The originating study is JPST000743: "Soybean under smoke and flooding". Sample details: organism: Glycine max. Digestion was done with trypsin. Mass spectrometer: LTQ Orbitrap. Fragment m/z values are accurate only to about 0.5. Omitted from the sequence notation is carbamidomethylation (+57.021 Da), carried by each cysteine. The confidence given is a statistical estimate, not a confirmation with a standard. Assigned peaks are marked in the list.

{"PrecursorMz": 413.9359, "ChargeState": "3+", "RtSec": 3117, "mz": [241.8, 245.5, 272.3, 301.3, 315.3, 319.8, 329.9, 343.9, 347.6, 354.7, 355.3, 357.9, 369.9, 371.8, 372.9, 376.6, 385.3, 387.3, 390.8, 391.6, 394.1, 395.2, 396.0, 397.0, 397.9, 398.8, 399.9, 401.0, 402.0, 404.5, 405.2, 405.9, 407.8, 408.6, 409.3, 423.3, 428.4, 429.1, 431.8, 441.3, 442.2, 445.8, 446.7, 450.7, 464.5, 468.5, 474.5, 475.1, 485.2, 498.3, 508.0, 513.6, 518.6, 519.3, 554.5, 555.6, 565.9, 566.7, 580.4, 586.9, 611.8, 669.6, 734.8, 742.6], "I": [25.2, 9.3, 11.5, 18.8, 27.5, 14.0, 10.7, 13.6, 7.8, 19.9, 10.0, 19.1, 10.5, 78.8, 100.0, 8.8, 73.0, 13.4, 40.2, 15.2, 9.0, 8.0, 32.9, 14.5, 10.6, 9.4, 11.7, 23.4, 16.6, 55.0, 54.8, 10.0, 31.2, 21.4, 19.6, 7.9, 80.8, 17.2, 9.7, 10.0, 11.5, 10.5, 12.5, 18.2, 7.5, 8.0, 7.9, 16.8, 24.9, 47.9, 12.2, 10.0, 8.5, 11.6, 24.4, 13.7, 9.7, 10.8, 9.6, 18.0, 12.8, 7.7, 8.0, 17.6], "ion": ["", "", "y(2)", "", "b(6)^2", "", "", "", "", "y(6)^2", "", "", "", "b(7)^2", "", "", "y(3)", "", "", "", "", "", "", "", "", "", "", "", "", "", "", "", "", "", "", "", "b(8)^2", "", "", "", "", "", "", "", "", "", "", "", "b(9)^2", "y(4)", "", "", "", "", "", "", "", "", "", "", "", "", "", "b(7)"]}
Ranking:
- LHPALPLLIPR (confidence 55%)
Precursor neutral mass: 1238.786 Da